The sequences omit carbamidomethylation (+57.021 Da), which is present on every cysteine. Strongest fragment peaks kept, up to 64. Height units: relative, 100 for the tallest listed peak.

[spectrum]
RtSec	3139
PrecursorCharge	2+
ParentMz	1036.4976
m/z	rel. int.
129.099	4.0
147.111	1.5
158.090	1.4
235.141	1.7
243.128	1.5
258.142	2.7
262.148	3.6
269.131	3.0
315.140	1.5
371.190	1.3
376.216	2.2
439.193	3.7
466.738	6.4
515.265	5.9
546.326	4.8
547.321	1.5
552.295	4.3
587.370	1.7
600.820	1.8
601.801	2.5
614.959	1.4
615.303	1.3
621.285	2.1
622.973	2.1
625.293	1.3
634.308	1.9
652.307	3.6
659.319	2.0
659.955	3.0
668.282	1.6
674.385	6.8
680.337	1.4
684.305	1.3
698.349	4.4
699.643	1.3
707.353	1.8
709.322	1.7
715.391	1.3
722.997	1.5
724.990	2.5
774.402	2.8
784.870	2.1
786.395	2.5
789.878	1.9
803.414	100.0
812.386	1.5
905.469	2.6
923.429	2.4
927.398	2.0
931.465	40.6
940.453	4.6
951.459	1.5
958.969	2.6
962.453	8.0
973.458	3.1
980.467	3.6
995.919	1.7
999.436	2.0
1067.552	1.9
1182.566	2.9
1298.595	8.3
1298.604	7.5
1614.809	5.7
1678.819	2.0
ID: GNSLSTTIPNNPTGDLEGER
Chance of being right: 0.60
Annotated peaks: y9 (973.46); y12 (1298.60); b8 (774.40); y1-17 (158.09)

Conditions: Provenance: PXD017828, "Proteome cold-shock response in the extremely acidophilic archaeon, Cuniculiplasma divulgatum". The material is from Cuniculiplasma divulgatum. The study asks how the acidophilic archaeon Cuniculiplasma divulgatum responds to a short cold shock. Triplicate exponential cultures grown at 37 °C were split; one half was placed at 0 °C for 3 h while the other half stayed at 37 °C, and intracellular proteomes were compared by label-free quantification. Cells bead-beaten in ammonium bicarbonate with protease inhibitors; RapiGest denaturation, DTT/iodoacetamide, overnight trypsin digestion; glycophosphorylase B standard spiked; nanoACQUITY UPLC with SYNAPT G2-Si label-free quantification. Experimental condition: strain: S5 (JCM 30642T); material: cells; medium: modified DSMZ medium 88. enzyme=trypsin.